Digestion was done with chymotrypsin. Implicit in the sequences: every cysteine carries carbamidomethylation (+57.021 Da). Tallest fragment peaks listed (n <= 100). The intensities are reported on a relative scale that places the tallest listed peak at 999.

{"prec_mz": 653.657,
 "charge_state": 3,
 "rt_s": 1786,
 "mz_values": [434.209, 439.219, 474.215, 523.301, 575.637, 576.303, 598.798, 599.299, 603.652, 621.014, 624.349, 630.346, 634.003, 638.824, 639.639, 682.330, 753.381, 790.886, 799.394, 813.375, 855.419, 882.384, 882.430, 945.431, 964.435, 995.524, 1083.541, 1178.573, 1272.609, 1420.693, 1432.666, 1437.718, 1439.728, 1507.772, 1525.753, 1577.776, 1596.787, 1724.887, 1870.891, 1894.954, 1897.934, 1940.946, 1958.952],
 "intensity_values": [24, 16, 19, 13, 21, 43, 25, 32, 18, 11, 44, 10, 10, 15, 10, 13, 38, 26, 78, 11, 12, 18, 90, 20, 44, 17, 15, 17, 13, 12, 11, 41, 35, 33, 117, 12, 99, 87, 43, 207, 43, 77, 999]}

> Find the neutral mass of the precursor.
That works out to 1957.949 Da: (m/z − 1.00728) × 3.

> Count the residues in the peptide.
17 amino acid residues.

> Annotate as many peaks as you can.
b4 434.209 | b9-17(2+) 474.215 | y4 523.301 | y15(3+) 575.637 | y10(2+) 598.798 | y10(2+) isotope 599.299 | y5 624.349 | y6 753.381 | y7 882.430 | b9 964.435 | y8 995.524 | y10-18 1178.573 | y12-18 1420.693 | y13 1525.753 | y14 1596.787 | y15 1724.887 | precursor 1958.952

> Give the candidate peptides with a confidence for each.
SM(+15.99)KASLENSLEETKGRY (almost certain)